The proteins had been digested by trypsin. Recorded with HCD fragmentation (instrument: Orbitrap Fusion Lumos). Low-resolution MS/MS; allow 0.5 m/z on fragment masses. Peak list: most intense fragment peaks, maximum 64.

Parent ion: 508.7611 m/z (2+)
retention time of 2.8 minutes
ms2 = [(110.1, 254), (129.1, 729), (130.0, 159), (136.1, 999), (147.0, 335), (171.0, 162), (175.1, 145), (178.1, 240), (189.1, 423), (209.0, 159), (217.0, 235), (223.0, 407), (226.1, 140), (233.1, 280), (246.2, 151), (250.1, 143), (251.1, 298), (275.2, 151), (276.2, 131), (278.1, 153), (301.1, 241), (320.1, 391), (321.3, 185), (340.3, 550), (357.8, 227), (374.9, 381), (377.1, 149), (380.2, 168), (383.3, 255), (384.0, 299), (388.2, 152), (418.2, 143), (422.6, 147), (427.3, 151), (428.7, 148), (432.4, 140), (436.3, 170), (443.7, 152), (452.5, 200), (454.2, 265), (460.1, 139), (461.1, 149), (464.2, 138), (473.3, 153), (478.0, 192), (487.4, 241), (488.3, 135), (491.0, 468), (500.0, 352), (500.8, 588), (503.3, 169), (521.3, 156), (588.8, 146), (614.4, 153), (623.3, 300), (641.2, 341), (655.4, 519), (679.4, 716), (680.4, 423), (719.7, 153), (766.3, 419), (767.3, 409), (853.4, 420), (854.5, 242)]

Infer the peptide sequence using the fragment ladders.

Precursor neutral mass is 1015.508 Da (m/z 508.7611, charge state 2+).

y fragments, read from the C-terminus, starting with one water and one proton (19.018):
y1 147.0: +128.0 = K/Q
y2 246.2: +99.2 = V
y3 383.3: +137.1 = H
y4 454.2: +70.9 = A
y6 679.4: +225.2 = a gap that may be K/Q + P (this step gives no order)
y7 766.3: +86.9 = S
y8 853.4: +87.1 = S
How far from the last y ion to MH+? 163.1 = Y

Combined: YSS(225.2 Da)AHV(K/Q). These steps give only the mass of each gap.

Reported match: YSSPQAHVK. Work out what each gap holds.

- PQ: calculated 225.111, observed 225.2
Calculated mass 1015.509 Da; observed 1015.508 Da.

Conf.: very high, 99%
Ion assignments: 147.0 y1, 246.2 y2, 383.3 y3, 454.2 y4, 679.4 y6, 340.3 y6(2+), 766.3 y7, 853.4 y8, 251.1 b2, 129.1 y1-18, 233.1 b2-18, 320.1 b3-18, 223.0 a2, 500.0 p-18(2+), 110.1 immonium H, 854.5 y8+i